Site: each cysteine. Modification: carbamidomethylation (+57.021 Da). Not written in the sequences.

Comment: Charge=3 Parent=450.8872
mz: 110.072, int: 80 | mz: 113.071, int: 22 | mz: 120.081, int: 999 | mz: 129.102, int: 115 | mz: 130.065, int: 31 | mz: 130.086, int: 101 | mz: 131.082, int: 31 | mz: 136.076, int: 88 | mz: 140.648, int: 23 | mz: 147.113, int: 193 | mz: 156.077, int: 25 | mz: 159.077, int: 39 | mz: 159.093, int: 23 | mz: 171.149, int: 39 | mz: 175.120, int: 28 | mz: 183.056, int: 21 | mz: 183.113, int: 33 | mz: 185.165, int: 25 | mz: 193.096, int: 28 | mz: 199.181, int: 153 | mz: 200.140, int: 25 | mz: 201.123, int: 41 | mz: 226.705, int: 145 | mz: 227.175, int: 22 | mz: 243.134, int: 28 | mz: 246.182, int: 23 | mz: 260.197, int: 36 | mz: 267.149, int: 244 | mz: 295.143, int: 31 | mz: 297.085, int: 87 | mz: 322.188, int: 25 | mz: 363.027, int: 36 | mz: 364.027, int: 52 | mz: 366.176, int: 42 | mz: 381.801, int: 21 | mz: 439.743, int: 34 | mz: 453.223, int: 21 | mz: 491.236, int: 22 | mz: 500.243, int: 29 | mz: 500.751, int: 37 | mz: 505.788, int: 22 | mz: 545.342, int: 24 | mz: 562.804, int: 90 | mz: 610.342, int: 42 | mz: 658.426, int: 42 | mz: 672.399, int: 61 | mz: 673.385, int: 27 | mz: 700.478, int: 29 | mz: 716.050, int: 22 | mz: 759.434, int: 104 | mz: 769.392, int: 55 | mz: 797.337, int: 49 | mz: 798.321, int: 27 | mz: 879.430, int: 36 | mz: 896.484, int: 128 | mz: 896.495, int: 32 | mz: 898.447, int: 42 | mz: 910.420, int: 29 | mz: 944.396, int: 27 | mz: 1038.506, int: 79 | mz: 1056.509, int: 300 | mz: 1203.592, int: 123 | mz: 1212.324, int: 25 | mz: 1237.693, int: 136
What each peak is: 120.081: imm. F | 1056.509: y9 | 267.149: a2 | 147.113: y1 | 1203.592: y10 | 129.102: y1-H2O | 130.086: y1-NH3 | 110.072: imm. H | 1038.506: y9-H2O | 769.392: y6 | 898.447: y7 | 159.077: GT internal | 260.197: y2 | 131.082: GT-CO internal | 295.143: b2 | 500.243: y8++ | 159.093: imm. W | 491.236: y8-H2O++
First choice: FFGTEDHAWIK
Certainty: confident, 99%
Mods: none
Elemental formula: C65H87N15O17
Explained intensity: 55%
Bond coverage: 7 of 10
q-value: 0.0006
Protein match: Cytokine-like nuclear factor N-PAC (GLYR1, Q49A26)
Stretches of unproven order: D6-W9

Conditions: Source organism: Homo sapiens. Protease used: trypsin. The data come from Orbitrap Exploris 480. Note that fragments of known charge are reported as if singly charged.